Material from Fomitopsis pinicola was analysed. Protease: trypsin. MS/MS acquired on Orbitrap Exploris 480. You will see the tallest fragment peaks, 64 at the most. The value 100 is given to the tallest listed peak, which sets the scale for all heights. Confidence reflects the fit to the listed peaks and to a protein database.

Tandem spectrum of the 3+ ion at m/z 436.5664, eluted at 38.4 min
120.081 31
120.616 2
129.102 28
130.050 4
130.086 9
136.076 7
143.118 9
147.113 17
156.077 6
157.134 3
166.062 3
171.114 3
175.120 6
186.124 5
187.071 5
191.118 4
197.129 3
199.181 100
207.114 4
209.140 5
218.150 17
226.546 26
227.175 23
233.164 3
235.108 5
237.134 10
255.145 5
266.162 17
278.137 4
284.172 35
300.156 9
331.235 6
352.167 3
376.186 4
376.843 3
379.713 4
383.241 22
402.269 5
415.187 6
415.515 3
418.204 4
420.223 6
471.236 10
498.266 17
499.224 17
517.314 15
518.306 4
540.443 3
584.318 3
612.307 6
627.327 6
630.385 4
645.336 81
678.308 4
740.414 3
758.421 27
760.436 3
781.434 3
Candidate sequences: {"GKSFEEIDAIAK": 0.99}
Calculated mass: 1306.6769 Da
Cleavages seen: 7 of 11
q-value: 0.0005
Stretches of unproven order: G1-K2, S3-F4, I7-D8
Peak identities:
  120.081 imm. F
  129.102 y1-H2O
  130.086 y1-NH3
  147.113 y1
  186.124 b2
  218.150 y2
  255.145 b3-H2O
  331.235 y3
  402.269 y4
  420.223 b4
  630.385 y6
  678.308 b6